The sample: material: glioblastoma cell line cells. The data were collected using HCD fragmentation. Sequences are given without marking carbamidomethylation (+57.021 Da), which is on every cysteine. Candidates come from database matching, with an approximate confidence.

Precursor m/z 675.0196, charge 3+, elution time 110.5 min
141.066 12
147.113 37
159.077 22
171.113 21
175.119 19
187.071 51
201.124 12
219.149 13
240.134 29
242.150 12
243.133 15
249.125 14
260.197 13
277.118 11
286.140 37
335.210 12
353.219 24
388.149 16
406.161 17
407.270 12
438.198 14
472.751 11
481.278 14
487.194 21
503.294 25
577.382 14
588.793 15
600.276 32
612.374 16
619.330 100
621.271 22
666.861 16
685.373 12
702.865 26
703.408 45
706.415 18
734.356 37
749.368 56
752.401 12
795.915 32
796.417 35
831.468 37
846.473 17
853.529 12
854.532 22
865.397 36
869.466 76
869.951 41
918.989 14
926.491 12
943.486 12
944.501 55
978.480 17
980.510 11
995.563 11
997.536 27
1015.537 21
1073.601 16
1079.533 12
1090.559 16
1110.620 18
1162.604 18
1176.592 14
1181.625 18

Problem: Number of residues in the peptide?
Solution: Its length is 18 residues.

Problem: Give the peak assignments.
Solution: 147.11 = y1 | 944.50 = y8 | 472.75 = y8^2 | 1015.54 = y9 | 1162.60 = y10 | 702.87 = y12^2 | 752.40 = y13^2 | 795.92 = y14^2 | 869.47 = y15^2 | 918.99 = y16^2 | 187.07 = b2 | 286.14 = b3 | 1079.53 = b10 | 1176.59 = b11 | 926.49 = y8-H2O | 997.54 = y9-H2O | 159.08 = a2 | 796.42 = y14^2 iso1

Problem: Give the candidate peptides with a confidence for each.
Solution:
* GEVFSVLEFAPSNHSFKK, 0.99

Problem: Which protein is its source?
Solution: (E3-independent) E2 ubiquitin-conjugating enzyme (UBE2O, Q9C0C9), residues 926 to 943.

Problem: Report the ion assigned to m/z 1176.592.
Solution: Assignment for m/z 1176.592: b11, i.e. the first 11 residues (GEVFSVLEFAP), charge 1+.

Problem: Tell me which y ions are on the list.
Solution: y1, y8, y9, y10, y12, y13, y14, y15 and y16.